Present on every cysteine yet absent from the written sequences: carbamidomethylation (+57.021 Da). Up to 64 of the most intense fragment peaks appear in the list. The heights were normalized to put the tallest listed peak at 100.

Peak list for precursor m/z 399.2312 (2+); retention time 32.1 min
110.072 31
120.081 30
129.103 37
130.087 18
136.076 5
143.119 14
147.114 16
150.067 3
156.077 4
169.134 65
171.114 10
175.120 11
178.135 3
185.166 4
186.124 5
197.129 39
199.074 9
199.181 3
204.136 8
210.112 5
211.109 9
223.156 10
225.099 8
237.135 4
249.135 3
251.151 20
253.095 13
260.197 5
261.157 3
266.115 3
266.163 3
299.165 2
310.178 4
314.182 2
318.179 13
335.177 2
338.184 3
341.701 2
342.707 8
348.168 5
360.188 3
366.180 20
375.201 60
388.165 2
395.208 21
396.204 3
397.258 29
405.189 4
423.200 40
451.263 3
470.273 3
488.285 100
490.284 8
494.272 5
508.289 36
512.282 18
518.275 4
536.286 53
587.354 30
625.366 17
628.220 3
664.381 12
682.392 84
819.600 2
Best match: [Acetyl]-APVIGGGGK [99%]
Molecular formula: C35H60N10O11; Mass error: +4.4 ppm; Bond coverage: 8 of 8; Neutral mass: 796.448 Da; Order not shown by the fragments: none
Ions assigned: y6 = 488.285, y5 = 375.201, y1-18 = 129.103, y7 = 587.354, y1-17 = 130.087, y1 = 147.114, y4 = 318.179, b2 = 211.109, y2 = 204.136, y8^2 = 342.707, y2-18 = 186.124, b3 = 310.178, y3 = 261.157

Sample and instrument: organism=Homo sapiens. The sample was digested using trypsin. Spectra were acquired by HCD fragmentation.